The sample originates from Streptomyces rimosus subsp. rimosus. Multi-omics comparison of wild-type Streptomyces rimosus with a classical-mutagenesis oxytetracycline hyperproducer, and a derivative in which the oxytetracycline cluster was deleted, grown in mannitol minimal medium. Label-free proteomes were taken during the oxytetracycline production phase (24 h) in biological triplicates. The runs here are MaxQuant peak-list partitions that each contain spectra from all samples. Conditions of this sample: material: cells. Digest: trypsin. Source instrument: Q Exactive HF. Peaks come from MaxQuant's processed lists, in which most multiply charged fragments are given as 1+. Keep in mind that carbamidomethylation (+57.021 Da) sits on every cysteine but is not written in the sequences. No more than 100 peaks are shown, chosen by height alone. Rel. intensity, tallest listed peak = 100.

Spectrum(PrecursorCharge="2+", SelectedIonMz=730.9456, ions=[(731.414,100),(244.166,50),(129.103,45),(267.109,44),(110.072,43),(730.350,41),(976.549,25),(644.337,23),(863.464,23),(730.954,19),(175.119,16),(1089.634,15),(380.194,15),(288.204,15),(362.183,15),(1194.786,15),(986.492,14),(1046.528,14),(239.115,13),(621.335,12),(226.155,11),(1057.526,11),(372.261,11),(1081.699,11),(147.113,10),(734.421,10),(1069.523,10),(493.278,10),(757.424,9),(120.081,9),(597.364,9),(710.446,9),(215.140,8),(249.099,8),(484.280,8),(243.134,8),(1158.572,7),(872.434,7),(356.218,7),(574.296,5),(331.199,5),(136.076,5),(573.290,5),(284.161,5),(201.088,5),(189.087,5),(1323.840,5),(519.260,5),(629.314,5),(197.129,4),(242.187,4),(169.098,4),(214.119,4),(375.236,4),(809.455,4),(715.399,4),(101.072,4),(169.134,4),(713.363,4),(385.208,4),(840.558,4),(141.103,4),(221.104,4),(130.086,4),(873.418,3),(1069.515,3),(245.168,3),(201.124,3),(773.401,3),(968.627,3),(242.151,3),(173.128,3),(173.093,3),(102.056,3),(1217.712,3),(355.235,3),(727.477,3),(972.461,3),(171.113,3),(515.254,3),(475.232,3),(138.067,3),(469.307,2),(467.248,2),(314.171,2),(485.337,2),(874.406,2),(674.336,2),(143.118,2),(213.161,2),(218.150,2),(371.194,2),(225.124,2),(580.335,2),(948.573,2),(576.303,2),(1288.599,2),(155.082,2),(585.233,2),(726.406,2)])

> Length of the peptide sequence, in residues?
Residue count: 12.

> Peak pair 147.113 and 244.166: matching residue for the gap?
The spacing of 97.053 matches proline (P), whose residue mass is 97.053.

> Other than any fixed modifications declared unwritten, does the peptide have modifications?
None.

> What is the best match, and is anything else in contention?
HEILQLELLKPK, high

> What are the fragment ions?
244.166 is y2; 129.103 is y1-18; 267.109 is b2; 110.072 is immonium H; 976.549 is b8; 863.464 is b7; 1089.634 is b9; 380.194 is b3; 362.183 is b3-18; 1194.786 is y10; 239.115 is a2; 621.335 is b5; 226.155 is y2-18; 372.261 is y3; 1081.699 is y9; 147.113 is y1; 734.421 is b6; 493.278 is b4; 710.446 is y6-17; 215.140 is EI-28 internal; 249.099 is b2-18; 484.280 is EILQ internal; 243.134 is EI internal; 356.218 is EIL internal; 1323.840 is y11; 242.187 is LK internal; 101.072 is immonium Q; 840.558 is y7; 130.086 is y1-17; 245.168 is y2 13C; 242.151 is LQ internal; 102.056 is immonium E; 355.235 is y3-17; 727.477 is y6; 469.307 is LELL internal; 371.194 is QLE internal; 225.124 is EI-18 internal

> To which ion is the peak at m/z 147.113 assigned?
Peak m/z 147.113 -> y1: the last residue (K), charge 1+.

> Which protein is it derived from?
ABC transporter domain-containing protein (SRIMR7_31535, A0ABY3Z8R0), residues 156 to 167.